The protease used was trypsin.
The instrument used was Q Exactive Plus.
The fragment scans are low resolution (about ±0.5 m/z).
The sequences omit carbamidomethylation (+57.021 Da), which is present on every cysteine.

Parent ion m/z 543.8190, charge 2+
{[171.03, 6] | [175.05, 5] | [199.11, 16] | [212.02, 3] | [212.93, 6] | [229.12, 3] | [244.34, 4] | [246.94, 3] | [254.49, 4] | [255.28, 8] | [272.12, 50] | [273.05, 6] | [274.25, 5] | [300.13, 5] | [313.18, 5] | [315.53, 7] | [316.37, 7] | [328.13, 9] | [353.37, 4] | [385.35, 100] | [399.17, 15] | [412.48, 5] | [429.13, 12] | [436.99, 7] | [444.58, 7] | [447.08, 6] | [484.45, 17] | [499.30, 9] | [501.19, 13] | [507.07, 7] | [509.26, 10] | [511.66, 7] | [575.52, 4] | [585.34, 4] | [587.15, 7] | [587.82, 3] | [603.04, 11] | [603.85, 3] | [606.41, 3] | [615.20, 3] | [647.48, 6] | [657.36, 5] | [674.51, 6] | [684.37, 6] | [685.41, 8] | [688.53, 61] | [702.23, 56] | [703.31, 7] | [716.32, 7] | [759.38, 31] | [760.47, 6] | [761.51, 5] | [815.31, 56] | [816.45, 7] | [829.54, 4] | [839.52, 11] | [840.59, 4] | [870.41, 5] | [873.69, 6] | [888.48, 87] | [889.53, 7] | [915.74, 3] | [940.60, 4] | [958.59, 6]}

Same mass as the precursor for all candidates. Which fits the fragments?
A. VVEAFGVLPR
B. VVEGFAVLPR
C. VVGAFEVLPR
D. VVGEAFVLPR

Candidate A.

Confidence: 99%
Identified fragments:
385.35  y3+
888.48  y8+
688.53  y6+
702.23  b7+
815.31  b8+
272.12  y2+
759.38  y7+
484.45  y4+
199.11  b2+
399.17  b4+
603.04  b6+
328.13  b3+
703.31  b7+ isotope
889.53  y8+ isotope
816.45  b8+ isotope
171.03  a2+
684.37  b7-H2O+
760.47  y7+ isotope
300.13  a3+
870.41  y8-H2O+
175.05  y1+
585.34  b6-H2O+
603.85  b6+ isotope